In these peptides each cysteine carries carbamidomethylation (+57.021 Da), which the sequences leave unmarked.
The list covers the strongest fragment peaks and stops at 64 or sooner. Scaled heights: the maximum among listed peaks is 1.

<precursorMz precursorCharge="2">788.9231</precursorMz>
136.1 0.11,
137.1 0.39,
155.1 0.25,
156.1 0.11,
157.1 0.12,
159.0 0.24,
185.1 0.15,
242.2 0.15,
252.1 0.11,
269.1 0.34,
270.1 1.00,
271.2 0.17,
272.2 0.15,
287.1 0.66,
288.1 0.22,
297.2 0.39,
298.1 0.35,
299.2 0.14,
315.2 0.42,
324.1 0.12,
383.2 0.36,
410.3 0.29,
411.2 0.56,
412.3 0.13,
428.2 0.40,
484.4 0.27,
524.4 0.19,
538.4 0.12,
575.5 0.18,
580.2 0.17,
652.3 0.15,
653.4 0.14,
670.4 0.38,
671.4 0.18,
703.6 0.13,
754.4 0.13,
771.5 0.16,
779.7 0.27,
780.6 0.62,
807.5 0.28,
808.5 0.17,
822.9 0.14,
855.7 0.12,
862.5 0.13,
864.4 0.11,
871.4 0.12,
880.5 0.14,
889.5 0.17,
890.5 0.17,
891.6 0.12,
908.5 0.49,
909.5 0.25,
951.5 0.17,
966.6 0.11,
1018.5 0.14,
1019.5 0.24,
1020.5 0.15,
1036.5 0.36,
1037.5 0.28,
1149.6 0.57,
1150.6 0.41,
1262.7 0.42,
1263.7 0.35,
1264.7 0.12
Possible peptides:
  QWLLQTHWTLDK[Label:13C(6)15N(2)] - 99%
Elemental formula: C68[13C]6H109N17[15N]2O19; Matched intensity: 66%; Cleavages seen: 10 of 11; Neutral mass: 1575.832 Da; Order not fixed by the main ion series: Q1-W2
Peak assignments: y1-H2O at 137.1; y1 at 155.1; immonium W at 159.0; y2 at 270.1; a2 at 287.1; b2-H2O at 297.2; b2 at 315.2; y3 at 383.2; b3-H2O at 410.3; b3-NH3 at 411.2; b3-NH3+i at 412.3; b3 at 428.2; y4 at 484.4; b4-NH3 at 524.4; y9^2 at 575.5; b5-NH3 or y5-H2O at 652.3; y5 at 670.4; y5+i at 671.4; y6 at 807.5; y6+i at 808.5; b7-H2O at 889.5; y7 at 908.5; y7+i at 909.5; y8-H2O at 1018.5; y8-NH3 at 1019.5; y8-NH3+i at 1020.5; y8 at 1036.5; y8+i at 1037.5; y9 at 1149.6; y9+i at 1150.6; y10 at 1262.7; y10+i at 1263.7

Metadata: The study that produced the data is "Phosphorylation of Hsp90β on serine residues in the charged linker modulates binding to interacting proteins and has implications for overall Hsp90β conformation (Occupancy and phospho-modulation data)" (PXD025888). The sample material stems from Homo sapiens. For these measurements the instrument was Orbitrap Fusion. Fragments were measured at unit resolution, so match them within 0.5 m/z.